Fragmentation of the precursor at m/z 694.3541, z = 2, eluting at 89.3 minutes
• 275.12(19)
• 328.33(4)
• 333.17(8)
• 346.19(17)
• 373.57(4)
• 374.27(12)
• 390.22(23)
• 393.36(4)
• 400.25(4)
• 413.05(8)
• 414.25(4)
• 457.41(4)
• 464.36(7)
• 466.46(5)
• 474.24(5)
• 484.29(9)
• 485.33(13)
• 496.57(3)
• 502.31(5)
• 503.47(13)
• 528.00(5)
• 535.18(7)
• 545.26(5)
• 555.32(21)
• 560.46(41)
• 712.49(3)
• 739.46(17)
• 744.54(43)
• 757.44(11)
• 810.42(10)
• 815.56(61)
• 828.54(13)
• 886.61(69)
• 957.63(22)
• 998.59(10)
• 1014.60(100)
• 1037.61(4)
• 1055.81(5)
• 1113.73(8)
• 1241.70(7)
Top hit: C[Carbamidomethyl]GGVGAAAIAGIGGEK
Probability: 0.99
Modified residues: carbamidomethylation on C1
Formula: C57H98N18O20S
Mass error: +0.8 ppm
Intensity explained: 90%
Backbone bonds with an ion: 12 of 15
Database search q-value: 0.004
Protein: Collagen alpha-1(III) chain (COL3A1, P02461)
Species: Homo sapiens
Peptide ends: one end was not made by the enzyme
Stretches of unproven order: C1-G3, G14-E15
Ions assigned: {"b3": 275.12, "y3": 333.17, "a4": 346.19, "b4": 374.27, "y4": 390.22, "a6": 474.24, "b6-H2O": 484.29, "y5-H2O": 485.33, "b6": 502.31, "y5": 503.47, "a7": 545.26, "b7-H2O": 555.32, "y6": 560.46, "b9-H2O": 739.46, "y8": 744.54, "b9": 757.44, "b10-H2O": 810.42, "y9": 815.56, "b10": 828.54, "y10": 886.61, "y11": 957.63, "b12": 998.59, "y12": 1014.60, "b13-H2O": 1037.61, "b13": 1055.81, "y13": 1113.73, "b15": 1241.70}

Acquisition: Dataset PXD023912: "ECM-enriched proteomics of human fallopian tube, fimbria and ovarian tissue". Organism: Homo sapiens. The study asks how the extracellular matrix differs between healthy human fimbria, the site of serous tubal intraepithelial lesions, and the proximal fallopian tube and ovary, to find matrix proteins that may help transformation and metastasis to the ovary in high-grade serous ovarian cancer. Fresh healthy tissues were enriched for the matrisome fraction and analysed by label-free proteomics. The sample: material: fimbria; clinical group: healthy; extract: ECM-enriched fraction. The proteins underwent trypsin digestion. Mass spectrometer used: Q Exactive. Fragments were measured at unit resolution, so match them within 0.5 m/z.